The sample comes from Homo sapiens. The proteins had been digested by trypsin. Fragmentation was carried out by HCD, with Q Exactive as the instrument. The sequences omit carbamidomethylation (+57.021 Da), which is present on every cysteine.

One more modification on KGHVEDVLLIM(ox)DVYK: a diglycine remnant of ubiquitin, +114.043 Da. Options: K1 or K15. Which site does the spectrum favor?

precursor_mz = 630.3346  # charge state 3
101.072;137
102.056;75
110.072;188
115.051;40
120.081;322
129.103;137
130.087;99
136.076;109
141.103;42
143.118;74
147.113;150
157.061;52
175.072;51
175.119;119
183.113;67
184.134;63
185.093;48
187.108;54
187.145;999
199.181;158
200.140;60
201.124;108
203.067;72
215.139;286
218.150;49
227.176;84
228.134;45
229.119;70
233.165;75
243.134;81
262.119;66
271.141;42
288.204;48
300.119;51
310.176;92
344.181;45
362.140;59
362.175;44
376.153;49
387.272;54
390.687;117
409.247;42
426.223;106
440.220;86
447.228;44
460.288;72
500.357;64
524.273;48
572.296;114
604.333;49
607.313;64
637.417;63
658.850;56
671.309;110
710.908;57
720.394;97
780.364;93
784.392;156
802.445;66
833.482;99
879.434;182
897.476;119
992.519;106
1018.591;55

The site is K1, that is, K(gg)GHVEDVLLIM(ox)DVYK. The site that agrees with y1 at 147.113, y6 at 784.392 and b7 at 879.434 is K1 and not K15.

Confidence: near certain, 99%
Peak annotations:
147.113  y1
310.176  y2
409.247  y3
524.273  y4
671.309  y5
784.392  y6
897.476  y7
780.364  b6
390.687  b6 2+
879.434  b7
440.220  b7 2+
992.519  b8
129.103  y1-H2O
130.087  y1-NH3
607.313  y5-CH4SO
720.394  y6-CH4SO
833.482  y7-CH4SO
362.140  internal-M(ox)DV
376.153  internal-IM(ox)D
102.056  imm(E)
110.072  imm(H)
136.076  imm(Y)